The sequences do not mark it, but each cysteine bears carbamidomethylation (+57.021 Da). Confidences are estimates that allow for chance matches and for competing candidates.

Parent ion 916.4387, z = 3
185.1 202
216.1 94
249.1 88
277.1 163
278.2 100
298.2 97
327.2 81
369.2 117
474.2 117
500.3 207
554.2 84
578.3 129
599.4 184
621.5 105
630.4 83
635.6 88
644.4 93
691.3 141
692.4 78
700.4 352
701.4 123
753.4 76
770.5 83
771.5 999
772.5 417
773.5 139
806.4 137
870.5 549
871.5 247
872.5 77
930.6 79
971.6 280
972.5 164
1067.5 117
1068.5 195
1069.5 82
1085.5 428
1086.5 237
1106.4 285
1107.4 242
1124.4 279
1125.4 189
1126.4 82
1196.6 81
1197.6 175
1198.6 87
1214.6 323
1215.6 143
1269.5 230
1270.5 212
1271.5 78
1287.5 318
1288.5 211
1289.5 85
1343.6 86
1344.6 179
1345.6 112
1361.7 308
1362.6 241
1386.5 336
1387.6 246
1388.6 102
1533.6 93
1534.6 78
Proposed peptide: YNYHLDSSGSYVFENTVATVMALR[+10.0083]
Certainty: very strong
PTMs: a heavy SILAC label on R24; Backbone bonds with an ion: 16 of 23; Measured neutral mass: 2746.294 Da
Annotation:
185.1  y1
298.2  y2
369.2  y3
500.3  y4
599.4  y5
700.4  y6
771.5  y7
870.5  y8
971.6  y9
1214.6  y11
1361.7  y12
578.3  b4
691.3  b5
806.4  b6
1124.4  b10
1287.5  b11
644.4  b11^2
1386.5  b12
1533.6  b13
753.4  y7-H2O
1067.5  y10-H2O
1068.5  y10-NH3
1196.6  y11-H2O
1197.6  y11-NH3
1106.4  b10-H2O
1269.5  b11-H2O
930.6  b16-H2O^2
1085.5  y10 or y20^2
692.4  b5 iso1
701.4  y6 iso1
772.5  y7 iso1
871.5  y8 iso1
972.5  y9 iso1
1069.5  y10-NH3 iso1
1125.4  b10 iso1
1198.6  y11-NH3 iso1
1215.6  y11 iso1
1288.5  b11 iso1
1362.6  y12 iso1
1387.6  b12 iso1
1534.6  b13 iso1

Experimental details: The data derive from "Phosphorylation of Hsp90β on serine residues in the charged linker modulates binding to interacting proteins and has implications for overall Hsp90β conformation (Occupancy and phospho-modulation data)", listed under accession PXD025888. Sample: Homo sapiens. The instrument in this experiment was Orbitrap Fusion. Expect fragment mass errors of up to 0.5 m/z.